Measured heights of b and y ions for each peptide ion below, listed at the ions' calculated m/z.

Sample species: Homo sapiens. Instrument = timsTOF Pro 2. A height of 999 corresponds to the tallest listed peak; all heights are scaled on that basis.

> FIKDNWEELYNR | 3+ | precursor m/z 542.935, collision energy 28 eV
175.119 314 y1
402.706 999 b6++
452.225 495 y3
565.309 523 y4
618.325 257 b5
694.352 809 y5
804.404 400 b6
823.394 333 y6
1062.489 285 b8
1123.517 114 y8

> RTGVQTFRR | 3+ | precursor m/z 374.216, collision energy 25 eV
315.178 506 b3
354.201 739 y5++
414.246 597 b4
482.770 999 y8++
542.305 558 b5
579.336 532 y4
707.395 597 y5

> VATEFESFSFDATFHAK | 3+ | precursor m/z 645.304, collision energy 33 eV
395.198 666 y7++
468.732 643 y8++
502.277 471 y4
512.248 632 y9++
548.271 562 b5
585.783 689 y10++
603.325 413 y5
629.299 987 y11++
674.362 402 y6
693.820 390 y12++
767.354 999 y13++
789.389 539 y7
936.457 494 y8
1023.489 138 y9
1170.558 149 y10
1257.590 609 y11

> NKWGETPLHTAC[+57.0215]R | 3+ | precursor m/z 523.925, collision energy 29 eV
322.650 596 y5++
379.192 385 y6++
406.187 614 y3
407.198 660 b7++
427.719 559 y7++
429.224 495 b3
478.243 999 y8++
507.234 513 y4
532.270 412 b9++
571.275 578 y10++
615.289 229 b5
644.293 917 y5
664.314 605 y11++
716.336 110 b6
757.377 92 y6
813.389 92 b7
854.430 532 y7
955.478 376 y8
1141.542 367 y10

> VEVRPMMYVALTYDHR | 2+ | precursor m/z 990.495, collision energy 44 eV
312.178 587 y2
484.288 999 b4
804.400 587 y6
875.437 849 y7
1496.703 125 y12
1668.812 587 b14

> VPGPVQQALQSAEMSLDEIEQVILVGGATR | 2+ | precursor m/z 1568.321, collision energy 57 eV
461.247 999 y5
560.315 253 y6
673.399 91 y7
1013.610 91 y10
1105.600 402 b11

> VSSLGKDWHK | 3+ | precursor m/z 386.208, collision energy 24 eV
284.172 130 y2
385.701 999 y6++
442.243 250 y7++
470.251 110 y3
585.278 110 y4
713.373 250 y5
770.394 260 y6
883.478 440 y7

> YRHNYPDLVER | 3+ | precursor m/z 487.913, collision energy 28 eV
229.119 432 b3++
320.172 999 b2
364.701 432 y6++
403.230 178 y3
457.231 660 b3
473.712 313 b7++
516.314 466 y4
571.274 559 b4
631.341 85 y5
649.834 322 y10++
728.394 550 y6
1005.500 508 y8
1059.501 533 b8

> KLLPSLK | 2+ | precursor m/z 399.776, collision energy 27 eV
260.197 694 y2
347.229 337 y3
444.282 999 y4
557.366 263 y5
670.450 252 y6

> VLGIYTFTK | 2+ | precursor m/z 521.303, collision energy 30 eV
248.160 510 y2
395.229 999 y3
496.277 449 y4
647.376 245 b6
659.340 204 y5
772.424 999 y6
794.445 918 b7
829.445 918 y7